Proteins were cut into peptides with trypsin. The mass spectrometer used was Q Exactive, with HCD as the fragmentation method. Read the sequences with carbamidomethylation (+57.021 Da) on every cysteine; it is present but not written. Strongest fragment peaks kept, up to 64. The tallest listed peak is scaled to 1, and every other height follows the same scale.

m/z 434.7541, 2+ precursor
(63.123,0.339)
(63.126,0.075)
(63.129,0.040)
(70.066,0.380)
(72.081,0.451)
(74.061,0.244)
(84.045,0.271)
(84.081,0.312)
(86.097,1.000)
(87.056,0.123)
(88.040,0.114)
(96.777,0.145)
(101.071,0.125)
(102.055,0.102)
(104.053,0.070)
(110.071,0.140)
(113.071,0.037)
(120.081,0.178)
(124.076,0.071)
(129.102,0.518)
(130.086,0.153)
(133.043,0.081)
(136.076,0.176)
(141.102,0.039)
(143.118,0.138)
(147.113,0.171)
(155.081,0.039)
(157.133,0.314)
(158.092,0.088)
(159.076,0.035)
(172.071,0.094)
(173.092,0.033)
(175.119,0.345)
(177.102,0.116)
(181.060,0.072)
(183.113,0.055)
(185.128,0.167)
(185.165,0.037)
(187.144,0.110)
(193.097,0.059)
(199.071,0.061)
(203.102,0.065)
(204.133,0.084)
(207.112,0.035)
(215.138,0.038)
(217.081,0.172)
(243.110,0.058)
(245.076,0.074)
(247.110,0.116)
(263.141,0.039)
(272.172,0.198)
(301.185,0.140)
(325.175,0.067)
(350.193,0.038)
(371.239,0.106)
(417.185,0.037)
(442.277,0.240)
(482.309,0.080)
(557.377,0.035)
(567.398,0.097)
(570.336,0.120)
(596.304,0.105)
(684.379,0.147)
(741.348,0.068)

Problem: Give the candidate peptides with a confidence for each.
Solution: ALNQAVPR
Confidence in the match: very strong, 99%
Other contenders: none close

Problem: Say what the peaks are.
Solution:
175.12,y1
272.17,y2
371.24,y3
442.28,y4
570.34,y5
684.38,y6
185.13,b2
158.09,y1-NH3
157.13,a2
70.07,imm(P)
72.08,imm(V)
84.05,imm(Q-NH3)
86.10,imm(L/I)
87.06,imm(N)
101.07,imm(Q)

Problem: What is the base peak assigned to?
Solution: The ion imm(L/I) gives the peak at m/z 86.097; it corresponds to the immonium ion of leucine or isoleucine.

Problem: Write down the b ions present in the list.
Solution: b2.